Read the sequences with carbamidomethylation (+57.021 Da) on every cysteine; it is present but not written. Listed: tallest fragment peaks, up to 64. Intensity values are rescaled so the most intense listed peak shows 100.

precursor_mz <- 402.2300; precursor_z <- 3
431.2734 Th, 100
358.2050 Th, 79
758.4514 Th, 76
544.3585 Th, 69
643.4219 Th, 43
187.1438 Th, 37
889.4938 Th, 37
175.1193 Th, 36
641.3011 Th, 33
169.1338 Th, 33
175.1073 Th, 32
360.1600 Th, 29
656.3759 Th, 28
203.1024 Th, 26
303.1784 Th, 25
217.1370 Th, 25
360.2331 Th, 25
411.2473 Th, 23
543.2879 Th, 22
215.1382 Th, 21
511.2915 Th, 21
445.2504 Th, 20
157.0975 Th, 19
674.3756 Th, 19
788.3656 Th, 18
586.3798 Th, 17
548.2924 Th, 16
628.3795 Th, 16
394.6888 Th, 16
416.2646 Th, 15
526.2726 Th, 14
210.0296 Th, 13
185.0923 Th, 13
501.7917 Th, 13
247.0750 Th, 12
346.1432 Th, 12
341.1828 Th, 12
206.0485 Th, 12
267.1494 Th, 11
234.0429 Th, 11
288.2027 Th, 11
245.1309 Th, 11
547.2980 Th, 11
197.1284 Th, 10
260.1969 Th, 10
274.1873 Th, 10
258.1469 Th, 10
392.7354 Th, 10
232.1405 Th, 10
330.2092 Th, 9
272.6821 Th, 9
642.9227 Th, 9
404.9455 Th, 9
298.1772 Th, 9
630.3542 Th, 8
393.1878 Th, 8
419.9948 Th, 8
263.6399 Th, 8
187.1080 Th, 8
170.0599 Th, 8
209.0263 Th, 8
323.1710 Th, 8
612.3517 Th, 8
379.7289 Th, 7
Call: TTLMDVLAGRK
Match probability: 99%
Elemental formula: C51H93N15O16S
Precursor error: +3.0 ppm
Backbone bonds with an ion: 7 of 10
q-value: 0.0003
Marked peaks: 175.1073 = a2; 185.0923 = b2-H2O; 203.1024 = b2; 272.6821 = y5++; 298.1772 = b3-H2O; 346.1432 = internal-MDV; 360.1600 = internal-LMD; 360.2331 = y3; 379.7289 = y7++; 431.2734 = y4; 445.2504 = y8++; 501.7917 = y9++; 544.3585 = y5; 643.4219 = y6; 758.4514 = y7; 889.4938 = y8

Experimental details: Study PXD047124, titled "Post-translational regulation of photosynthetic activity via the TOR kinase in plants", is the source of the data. Sample species: Nicotiana benthamiana. Recorded for this sample: material: leaf; treatment: vehicle (DMSO). Proteins were cut into peptides with trypsin. Instrument: Q Exactive, HCD.